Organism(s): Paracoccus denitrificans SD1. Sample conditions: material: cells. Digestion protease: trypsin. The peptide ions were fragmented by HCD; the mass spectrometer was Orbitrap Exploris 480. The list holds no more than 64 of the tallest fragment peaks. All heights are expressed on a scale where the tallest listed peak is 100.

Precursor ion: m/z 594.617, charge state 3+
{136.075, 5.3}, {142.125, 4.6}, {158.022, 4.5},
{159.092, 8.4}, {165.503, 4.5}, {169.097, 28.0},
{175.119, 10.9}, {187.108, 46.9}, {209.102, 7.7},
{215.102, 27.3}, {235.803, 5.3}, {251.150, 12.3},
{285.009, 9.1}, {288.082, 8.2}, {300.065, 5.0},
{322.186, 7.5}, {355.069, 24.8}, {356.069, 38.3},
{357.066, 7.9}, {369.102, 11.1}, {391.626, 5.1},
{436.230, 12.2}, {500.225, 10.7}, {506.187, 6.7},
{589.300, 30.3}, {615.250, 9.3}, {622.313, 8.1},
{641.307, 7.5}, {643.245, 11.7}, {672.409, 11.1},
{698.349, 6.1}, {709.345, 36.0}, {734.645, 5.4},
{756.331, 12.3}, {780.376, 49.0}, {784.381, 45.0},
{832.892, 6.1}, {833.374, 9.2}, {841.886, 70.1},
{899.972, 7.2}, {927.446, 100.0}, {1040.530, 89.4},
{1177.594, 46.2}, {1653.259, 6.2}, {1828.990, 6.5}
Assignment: VDGDFAHLFASWFNR - 0.99
Mods: none
Monoisotopic mass: 1780.8322 Da
Share of listed intensity explained: 72%
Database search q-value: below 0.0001
Source protein: Malonyl-CoA decarboxylase (Pden_1720, A1B2S3)
Residues: 163-177
Protein's organism: Paracoccus denitrificans
Observed mass: 1780.829 Da
Stretches of unproven order: G3-D4, F5-A6, F13-N14
Ions assigned: immonium W (159.09) | y1 (175.12) | a2 (187.11) | internal AH (209.10) | b2 (215.10) | internal HL (251.15) | internal DGD (288.08) | internal AHL (322.19) | y3 (436.23) | y9++ (589.30) | y4 (622.31) | y11++ (698.35) | y5 (709.35) | y6 (780.38) | y13++ (784.38) | y14-H2O++ (832.89) | y14-NH3++ (833.37) | y14++ (841.89) | y7 (927.45) | y8 (1040.53) | y9 (1177.59)